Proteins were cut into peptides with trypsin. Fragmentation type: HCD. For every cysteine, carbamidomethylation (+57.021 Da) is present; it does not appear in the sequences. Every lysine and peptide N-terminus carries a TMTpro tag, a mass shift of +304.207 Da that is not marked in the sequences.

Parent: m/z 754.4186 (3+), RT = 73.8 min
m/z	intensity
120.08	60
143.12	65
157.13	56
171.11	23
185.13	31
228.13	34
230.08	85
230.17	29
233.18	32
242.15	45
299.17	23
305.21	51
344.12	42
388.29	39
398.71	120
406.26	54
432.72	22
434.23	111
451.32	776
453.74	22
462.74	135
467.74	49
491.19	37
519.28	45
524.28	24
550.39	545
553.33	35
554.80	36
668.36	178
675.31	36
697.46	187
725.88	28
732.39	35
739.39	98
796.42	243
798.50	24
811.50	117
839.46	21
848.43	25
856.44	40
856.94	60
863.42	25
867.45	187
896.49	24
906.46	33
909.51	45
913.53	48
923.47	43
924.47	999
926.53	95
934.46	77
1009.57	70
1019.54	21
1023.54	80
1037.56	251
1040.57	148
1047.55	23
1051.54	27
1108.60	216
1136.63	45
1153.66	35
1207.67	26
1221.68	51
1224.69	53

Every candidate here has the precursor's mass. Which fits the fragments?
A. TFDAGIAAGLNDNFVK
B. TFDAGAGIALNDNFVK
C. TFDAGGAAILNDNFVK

B, namely TFDAGAGIALNDNFVK.

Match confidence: high, 99%
Fragment ions: imm. F at 120.08 | internal-GI-CO at 143.12 | internal-IA-CO at 157.13 | internal-GI at 171.11 | internal-IA at 185.13 | internal-LN at 228.13 | internal-ND at 230.08 | internal-AGI at 242.15 | internal-ALN at 299.17 | whole tag at 305.21 | internal-NDN at 344.12 | b1 at 406.26 | y1 at 451.32 | internal-NDNF at 491.19 | y2 at 550.39 | b2 at 553.33 | b3 at 668.36 | y3 at 697.46 | b4 at 739.39 | b5 at 796.42 | y4 at 811.50 | a6 at 839.46 | b6 at 867.45 | b7-H2O at 906.46 | y5-NH3 at 909.51 | b7 at 924.47 | y5 at 926.53 | a8 at 1009.57 | b8-H2O at 1019.54 | y6-NH3 at 1023.54 | b8 at 1037.56 | y6 at 1040.57 | b9 at 1108.60 | y7-NH3 at 1136.63 | y7 at 1153.66 | y8-NH3 at 1207.67 | b10 at 1221.68 | y8 at 1224.69